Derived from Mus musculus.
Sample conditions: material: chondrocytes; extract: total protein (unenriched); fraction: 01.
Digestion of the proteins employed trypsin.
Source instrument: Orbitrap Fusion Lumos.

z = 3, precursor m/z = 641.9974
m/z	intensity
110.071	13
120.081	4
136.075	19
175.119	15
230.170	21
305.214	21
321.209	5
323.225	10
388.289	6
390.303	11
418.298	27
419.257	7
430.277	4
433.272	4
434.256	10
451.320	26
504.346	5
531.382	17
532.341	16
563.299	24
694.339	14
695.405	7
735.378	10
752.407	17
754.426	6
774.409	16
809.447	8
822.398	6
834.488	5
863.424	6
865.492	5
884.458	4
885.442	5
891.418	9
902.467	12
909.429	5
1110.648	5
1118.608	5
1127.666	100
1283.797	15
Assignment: (tmtpro)-EEMQSLQGGTEAIAR
ID confidence: 99%
Calculated monoisotopic mass: 1922.9692 Da
Precursor error: +0.6 ppm
Bond coverage: 9 of 14
Protein: Junction-mediating and -regulatory protein (Jmy, Q9QXM1)
Protein positions: 499-513
Protein's organism: Mus musculus
Measured neutral mass: 1922.970 Da
Residues the ladder does not order: G8-E11, A12-A14
Explained peaks: 175.119 -> y1, 305.214 -> cleaved tag, 430.277 -> y4, 434.256 -> b1, 563.299 -> b2, 694.339 -> b3, 774.409 -> y8, 822.398 -> b4, 884.458 -> y9-H2O, 885.442 -> y9-NH3, 891.418 -> b5-H2O, 902.467 -> y9, 909.429 -> b5